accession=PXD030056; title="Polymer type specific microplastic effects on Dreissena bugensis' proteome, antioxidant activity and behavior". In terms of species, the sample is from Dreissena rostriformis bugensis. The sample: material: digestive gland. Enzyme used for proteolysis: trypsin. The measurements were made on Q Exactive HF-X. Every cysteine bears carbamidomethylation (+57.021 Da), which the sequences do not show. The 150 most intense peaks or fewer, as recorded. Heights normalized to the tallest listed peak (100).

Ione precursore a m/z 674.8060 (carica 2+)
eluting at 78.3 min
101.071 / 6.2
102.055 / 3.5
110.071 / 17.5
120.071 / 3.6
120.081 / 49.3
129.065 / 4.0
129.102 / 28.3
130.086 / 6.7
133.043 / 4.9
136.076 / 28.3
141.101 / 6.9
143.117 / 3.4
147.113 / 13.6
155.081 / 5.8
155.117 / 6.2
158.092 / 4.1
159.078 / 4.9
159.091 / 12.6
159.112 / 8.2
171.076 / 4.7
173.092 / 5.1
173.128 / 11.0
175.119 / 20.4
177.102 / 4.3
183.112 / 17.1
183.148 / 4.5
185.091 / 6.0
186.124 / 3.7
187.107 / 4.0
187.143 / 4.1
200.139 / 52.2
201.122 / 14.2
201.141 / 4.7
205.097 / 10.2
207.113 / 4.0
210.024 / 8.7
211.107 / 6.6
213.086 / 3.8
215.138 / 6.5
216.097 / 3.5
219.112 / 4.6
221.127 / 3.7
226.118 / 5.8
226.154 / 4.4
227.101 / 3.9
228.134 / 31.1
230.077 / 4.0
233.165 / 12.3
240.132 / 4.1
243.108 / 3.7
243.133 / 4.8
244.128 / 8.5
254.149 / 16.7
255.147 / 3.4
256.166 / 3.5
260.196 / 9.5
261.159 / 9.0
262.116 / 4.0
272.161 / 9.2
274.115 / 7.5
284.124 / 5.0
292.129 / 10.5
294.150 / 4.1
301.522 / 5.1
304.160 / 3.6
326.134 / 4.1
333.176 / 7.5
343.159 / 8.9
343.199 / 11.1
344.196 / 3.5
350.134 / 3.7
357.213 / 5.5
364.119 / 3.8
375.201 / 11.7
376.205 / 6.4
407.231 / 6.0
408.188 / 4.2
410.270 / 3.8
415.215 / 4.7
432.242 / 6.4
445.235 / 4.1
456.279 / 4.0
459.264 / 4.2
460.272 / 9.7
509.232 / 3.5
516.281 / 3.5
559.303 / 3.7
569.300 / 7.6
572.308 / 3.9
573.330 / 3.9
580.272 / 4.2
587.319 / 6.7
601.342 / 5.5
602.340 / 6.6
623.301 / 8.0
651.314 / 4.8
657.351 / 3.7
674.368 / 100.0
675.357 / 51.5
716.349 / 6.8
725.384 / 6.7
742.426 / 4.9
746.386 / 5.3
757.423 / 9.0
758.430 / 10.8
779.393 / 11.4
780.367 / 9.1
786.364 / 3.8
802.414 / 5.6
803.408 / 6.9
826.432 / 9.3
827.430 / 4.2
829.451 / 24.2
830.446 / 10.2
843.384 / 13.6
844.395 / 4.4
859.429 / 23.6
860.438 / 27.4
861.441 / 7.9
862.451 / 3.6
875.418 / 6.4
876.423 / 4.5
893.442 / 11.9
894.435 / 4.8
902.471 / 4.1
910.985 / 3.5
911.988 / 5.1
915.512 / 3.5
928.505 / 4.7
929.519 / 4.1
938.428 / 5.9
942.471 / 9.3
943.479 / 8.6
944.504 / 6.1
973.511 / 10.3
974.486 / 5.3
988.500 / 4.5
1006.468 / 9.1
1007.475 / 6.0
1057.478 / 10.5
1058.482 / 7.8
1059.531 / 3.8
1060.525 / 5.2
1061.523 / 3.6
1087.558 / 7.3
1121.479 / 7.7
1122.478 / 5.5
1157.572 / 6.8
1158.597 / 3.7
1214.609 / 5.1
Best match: NLDYGYTDM(ox)LK
Est. probability: 99%
Lower-ranked matches: none
Calculated monoisotopic mass: 1347.6017 Da
Mass error: -3.1 ppm
Matched intensity: 22%
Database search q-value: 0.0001
Measured neutral mass: 1347.597 Da
Marked peaks:
ion	m/z
y1	147.11
y2	260.20
y3	407.23
y5	623.30
y6	786.36
y7	843.38
y8	1006.47
y9	1121.48
b2	228.13
b3	343.16
y1-H2O	129.10
y1-NH3	130.09
y5-CH4SO	559.30
y7-CH4SO	779.39
y9-CH4SO	1057.48
b2-NH3	211.11
b3-NH3	326.13
a2	200.14
int TDM(ox)	364.12
Y immonium	136.08
a2 isotope	201.14
y8 isotope	1007.48
y9-CH4SO isotope	1058.48
y9 isotope	1122.48